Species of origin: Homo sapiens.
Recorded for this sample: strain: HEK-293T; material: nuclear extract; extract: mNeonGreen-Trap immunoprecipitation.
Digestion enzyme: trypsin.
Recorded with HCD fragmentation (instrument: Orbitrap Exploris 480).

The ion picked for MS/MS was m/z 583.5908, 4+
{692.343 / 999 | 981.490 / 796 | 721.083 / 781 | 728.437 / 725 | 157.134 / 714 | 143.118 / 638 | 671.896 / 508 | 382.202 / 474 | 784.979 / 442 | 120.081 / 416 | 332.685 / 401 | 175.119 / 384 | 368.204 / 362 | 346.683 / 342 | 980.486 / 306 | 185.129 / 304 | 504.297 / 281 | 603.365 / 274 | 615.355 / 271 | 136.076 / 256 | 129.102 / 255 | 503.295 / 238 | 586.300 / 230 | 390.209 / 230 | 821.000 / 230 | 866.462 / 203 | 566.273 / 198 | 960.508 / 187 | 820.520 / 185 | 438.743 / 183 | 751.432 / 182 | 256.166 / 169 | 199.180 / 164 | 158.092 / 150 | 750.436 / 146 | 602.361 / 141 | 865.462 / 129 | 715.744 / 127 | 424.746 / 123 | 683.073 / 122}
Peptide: GLNGRGHALLILRPEELGFLR
Est. probability: 90%
Mods: none; Theoretical neutral mass: 2330.3335 Da; Intensity explained: 50%; Backbone bonds with an ion: 9 of 20; Protein match: ATP-dependent RNA helicase DDX18 (DDX18, Q9NVP1); Observed mass: 2330.334 Da; Order not fixed by the main ion series: G1-L2, G4-H7, L12-R13, P14-L20
Marked peaks: y1 (175.12) | y8 (960.51) | y10^2+ (615.36) | y11^2+ (671.90) | y12^2+ (728.44) | y13^2+ (784.98) | y18^3+ (683.07) | y19^3+ (721.08) | b7^2+ (346.68) | b8^2+ (382.20) | b9^2+ (438.74) | y1-NH3 (158.09) | a2 (143.12) | internal-AL-CO (157.13) | internal-AL (185.13) | imm. F (120.08)